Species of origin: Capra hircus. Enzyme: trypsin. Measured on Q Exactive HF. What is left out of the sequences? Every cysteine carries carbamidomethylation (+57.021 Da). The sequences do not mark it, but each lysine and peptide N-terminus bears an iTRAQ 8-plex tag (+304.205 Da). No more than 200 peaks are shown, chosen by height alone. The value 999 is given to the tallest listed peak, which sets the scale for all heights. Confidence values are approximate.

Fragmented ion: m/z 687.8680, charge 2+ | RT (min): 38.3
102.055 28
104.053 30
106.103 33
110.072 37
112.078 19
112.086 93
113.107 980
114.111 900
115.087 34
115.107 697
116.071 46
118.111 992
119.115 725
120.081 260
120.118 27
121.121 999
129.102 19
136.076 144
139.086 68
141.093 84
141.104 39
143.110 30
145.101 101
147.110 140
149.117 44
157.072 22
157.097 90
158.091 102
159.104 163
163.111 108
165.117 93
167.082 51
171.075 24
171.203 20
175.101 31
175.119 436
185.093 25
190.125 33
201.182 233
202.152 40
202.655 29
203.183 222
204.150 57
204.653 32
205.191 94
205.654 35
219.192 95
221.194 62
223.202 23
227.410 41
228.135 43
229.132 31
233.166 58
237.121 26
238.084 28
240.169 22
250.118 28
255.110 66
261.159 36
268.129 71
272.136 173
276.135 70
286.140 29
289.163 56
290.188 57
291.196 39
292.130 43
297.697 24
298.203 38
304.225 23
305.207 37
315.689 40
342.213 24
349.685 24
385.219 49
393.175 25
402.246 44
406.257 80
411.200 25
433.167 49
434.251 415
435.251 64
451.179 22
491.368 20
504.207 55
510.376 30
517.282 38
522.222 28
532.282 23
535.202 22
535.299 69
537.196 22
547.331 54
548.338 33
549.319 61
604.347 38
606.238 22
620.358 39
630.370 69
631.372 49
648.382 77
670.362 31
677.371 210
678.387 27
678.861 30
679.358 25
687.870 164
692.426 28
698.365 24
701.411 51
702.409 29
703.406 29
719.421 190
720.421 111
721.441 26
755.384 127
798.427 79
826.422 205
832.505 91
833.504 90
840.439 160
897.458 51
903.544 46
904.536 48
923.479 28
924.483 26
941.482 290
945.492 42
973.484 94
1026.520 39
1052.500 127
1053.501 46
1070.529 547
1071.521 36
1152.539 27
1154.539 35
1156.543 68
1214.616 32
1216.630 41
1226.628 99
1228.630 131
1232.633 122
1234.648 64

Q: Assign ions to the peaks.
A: 175.119 y1+ | 289.163 y2+ | 402.246 y3+ | 549.319 y4+ | 620.358 y5+ | 677.371 y6+ | 840.439 y7+ | 941.482 y8+ | 434.251 b1+ | 535.299 b2+ | 698.365 b3+ | 755.384 b4+ | 826.422 b5+ | 973.484 b6+ | 158.091 y1-NH3+ | 272.136 y2-NH3+ | 385.219 y3-NH3+ | 532.282 y4-NH3+ | 923.479 y8-H2O+ | 517.282 b2-H2O+ | 406.257 a1+ | 670.362 a3+ | 798.427 a5+ | 945.492 a6+ | 678.861 prec-H2O++ | 687.870 prec++ | 276.135 internal-GAF | 292.130 internal-YGA | 393.175 internal-TYGA | 102.055 immonium E | 112.086 immonium R-NH3 | 136.076 immonium Y | 113.107 reporter | 114.111 reporter | 115.107 reporter | 118.111 reporter | 119.115 reporter | 120.118 reporter | 121.121 reporter | 435.251 b1+ isotope | 679.358 prec-H2O++ isotope | 924.483 y8-H2O+ isotope

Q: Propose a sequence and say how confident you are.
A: ETYGAFLNR
Chance of being right: 0.99